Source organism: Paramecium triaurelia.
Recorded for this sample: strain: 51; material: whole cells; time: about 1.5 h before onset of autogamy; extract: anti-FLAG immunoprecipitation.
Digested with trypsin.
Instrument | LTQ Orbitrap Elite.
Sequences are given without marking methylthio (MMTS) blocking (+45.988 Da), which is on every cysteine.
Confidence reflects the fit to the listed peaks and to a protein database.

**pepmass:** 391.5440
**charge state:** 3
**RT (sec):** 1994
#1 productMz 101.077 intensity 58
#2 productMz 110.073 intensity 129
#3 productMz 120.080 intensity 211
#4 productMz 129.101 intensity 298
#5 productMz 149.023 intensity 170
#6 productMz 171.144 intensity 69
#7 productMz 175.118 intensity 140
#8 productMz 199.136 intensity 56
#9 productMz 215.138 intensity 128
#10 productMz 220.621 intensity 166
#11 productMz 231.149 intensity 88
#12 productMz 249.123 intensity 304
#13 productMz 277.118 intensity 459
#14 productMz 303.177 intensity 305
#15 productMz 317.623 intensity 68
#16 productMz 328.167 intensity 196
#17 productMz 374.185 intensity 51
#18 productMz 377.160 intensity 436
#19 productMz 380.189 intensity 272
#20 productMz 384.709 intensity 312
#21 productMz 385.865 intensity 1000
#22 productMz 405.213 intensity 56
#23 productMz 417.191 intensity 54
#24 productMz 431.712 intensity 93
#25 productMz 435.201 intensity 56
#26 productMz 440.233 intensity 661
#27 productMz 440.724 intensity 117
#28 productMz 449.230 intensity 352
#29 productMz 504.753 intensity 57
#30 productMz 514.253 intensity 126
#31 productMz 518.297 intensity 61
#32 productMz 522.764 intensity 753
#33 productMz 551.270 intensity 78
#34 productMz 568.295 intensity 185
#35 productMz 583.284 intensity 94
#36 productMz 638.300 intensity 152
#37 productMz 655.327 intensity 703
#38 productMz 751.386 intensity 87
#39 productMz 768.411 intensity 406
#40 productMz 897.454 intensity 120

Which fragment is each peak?
110.073 [imm. H], 120.080 [imm. F], 175.118 [y(1)], 220.621 [y(3)++], 249.123 [int. FE-CO], 277.118 [int. FE], 303.177 [y(2)], 328.167 [y(5)++], 384.709 [y(6)++], 385.865 [parent-NH3+++], 405.213 [b(3)], 440.233 [y(3)], 449.230 [y(7)++], 514.253 [y(8)-NH3++], 518.297 [b(4)], 522.764 [y(8)++], 551.270 [y(4)-NH3], 568.295 [y(4)], 638.300 [y(5)-NH3], 655.327 [y(5)], 751.386 [y(6)-NH3], 768.411 [y(6)], 897.454 [y(7)]

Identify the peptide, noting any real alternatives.
KFEISQHQR (confidence 0.99)

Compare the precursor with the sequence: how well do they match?
Error +0.3 ppm vs. calculated m/z 391.5439.